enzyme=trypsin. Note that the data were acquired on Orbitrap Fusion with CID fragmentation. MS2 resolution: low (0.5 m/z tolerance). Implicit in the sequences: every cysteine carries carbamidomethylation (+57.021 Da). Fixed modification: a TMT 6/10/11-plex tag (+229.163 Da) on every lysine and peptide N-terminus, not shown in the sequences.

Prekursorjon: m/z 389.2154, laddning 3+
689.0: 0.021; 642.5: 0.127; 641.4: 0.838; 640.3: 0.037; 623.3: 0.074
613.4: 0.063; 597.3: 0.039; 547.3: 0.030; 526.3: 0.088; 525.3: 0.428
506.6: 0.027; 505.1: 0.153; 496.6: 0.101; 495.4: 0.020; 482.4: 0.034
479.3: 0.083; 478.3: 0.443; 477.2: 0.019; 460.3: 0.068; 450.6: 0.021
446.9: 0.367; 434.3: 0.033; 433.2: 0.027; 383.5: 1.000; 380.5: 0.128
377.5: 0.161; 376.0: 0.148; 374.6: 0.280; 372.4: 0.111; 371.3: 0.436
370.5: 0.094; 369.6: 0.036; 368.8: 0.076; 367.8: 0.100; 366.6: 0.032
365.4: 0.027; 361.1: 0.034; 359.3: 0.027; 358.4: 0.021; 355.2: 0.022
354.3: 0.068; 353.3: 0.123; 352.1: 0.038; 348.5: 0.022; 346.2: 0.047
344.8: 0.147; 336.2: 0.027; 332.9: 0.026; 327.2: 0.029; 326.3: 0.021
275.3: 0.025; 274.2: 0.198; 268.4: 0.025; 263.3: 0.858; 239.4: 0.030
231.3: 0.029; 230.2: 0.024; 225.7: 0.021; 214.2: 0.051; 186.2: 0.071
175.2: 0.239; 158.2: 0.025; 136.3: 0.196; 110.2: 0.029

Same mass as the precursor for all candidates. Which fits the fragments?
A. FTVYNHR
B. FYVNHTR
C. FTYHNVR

Choose C, FTYHNVR.

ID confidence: near certain, 98%
Assigned peaks: y1 at 175.2, y4 2+ at 263.3, y2 at 274.2, y5 2+ at 344.8, precursor-H2O 3+ at 383.5, b5 2+ at 446.9, b2-H2O at 460.3, b2 at 478.3, b2 isotope at 479.3, b6 2+ at 496.6, y4 at 525.3, y4 isotope at 526.3, a3 at 613.4, b3-H2O at 623.3, b3 at 641.4, b3 isotope at 642.5